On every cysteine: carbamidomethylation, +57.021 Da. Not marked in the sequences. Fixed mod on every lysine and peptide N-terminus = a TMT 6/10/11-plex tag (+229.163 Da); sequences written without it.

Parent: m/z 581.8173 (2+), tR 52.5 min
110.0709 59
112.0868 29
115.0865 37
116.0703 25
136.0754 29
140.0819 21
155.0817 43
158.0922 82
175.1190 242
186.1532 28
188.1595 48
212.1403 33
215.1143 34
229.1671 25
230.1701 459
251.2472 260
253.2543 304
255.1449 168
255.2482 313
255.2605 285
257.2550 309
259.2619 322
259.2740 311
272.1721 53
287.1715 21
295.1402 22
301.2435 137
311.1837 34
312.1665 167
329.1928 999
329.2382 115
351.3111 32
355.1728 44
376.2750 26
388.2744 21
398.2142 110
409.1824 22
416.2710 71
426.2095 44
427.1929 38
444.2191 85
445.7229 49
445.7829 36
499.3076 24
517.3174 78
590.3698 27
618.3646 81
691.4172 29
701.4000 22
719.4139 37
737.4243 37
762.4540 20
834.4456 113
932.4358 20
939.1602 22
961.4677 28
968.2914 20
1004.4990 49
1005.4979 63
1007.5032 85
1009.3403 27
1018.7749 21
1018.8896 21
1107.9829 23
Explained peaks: 175.12: y1+, 272.17: y2+, 329.19: y3+, 444.22: y4+, 329.24: b1+, 416.27: b2+, 517.32: b3+, 618.36: b4+, 719.41: b5+, 834.45: b6+, 158.09: y1-NH3+, 255.14: y2-NH3+, 311.18: y3-H2O+, 312.17: y3-NH3+, 426.21: y4-H2O+, 427.19: y4-NH3+, 499.31: b3-H2O+, 701.40: b5-H2O+, 301.24: a1+, 388.27: a2+, 590.37: a4+, 691.42: a5+, 112.09: imm(R-NH3), 230.17: intact tag
Interpretation: VSTTTN[+0.9840]GPR [almost certain]
Modified residues: deamidation on N6
Formula: C45[13C]4H84N13[15N]O18
Theoretical neutral mass: 1161.6193 Da
Precursor error: +0.7 ppm
Bond coverage: 8 of 8
Protein match: Signal transducing adaptor molecule (MGAL_10B079229, A0A8B6E4U7)
Organism: Mytilus galloprovincialis
Neutral mass: 1161.620 Da

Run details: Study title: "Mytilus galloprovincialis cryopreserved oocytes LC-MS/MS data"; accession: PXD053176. The sample comes from Mytilus galloprovincialis. Sample conditions: material: oocytes; multiplexed conditions: seawater control, DMSO 1.5 M, ethylene glycol 1.5 M, each cryoprotectant with flash freezing or monitored slow freezing; fraction: 2. Enzyme used for proteolysis: trypsin. The mass spectrometer was LTQ Orbitrap Elite.